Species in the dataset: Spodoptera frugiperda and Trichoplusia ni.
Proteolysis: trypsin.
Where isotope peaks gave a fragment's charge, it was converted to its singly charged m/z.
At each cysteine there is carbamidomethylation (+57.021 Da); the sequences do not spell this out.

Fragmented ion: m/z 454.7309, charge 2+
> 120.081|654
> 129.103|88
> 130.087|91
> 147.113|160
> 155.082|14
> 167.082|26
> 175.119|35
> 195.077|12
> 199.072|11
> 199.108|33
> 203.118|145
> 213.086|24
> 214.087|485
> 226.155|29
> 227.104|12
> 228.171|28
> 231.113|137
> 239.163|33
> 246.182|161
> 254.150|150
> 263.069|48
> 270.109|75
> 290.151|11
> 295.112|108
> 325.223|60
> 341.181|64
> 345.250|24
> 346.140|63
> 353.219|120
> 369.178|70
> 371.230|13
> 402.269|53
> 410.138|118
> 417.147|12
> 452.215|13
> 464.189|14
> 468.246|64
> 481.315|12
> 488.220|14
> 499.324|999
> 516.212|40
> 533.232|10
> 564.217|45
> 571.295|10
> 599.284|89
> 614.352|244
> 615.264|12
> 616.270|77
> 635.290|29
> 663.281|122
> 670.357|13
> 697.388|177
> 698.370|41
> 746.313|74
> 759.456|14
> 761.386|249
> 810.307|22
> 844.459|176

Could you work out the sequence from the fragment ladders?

A neutral mass of 907.447 Da follows from the precursor at m/z 454.7309 with charge 2+.

y ions, from the C-terminus, starting at water plus a proton (19.018):
y1 147.113: +128.095 = K
y2 246.182: +99.069 = V
y3 345.250: +99.068 = V
y4 402.269: +57.019 = G
y5 499.324: +97.055 = P
y6 614.352: +115.028 = D
y7 761.386: +147.034 = M(+15.99)
MH+ - last y ion: 147.07 = F

b ions read from the N-terminal end; the starting point is a proton (1.007):
b2 295.112: +294.105 = a gap that could be F + M(+15.99), or M + Y
b3 410.138: +115.026 = D
b5 564.217: +154.079 = a gap that could be G + P
b6 663.281: +99.064 = V
MH+ less water exceeds the last b ion by 227.16, corresponding to a gap that could be K + V

Match: FM(ox)DPGVVK, calculated mass 907.447 Da.

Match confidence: secure, 99%
Explained peaks: 499.324 (y5); 120.081 (immonium F); 761.386 (y7); 614.352 (y6); 697.388 (y7-64); 246.182 (y2); 147.113 (y1); 254.150 (int(PGV)); 231.113 (b2-64); 663.281 (b6); 353.219 (int(PGVV)); 410.138 (b3); 295.112 (b2); 130.087 (y1-17); 599.284 (b6-64); 129.103 (y1-18); 270.109 (int(DPG)); 369.178 (int(DPGV)); 346.140 (b3-64); 402.269 (y4); 263.069 (int(M(ox)D)); 564.217 (b5); 635.290 (a6); 228.171 (y2-18); 213.086 (int(DP)); 345.250 (y3); 155.082 (int(PG)); 417.147 (int(M(ox)DPG))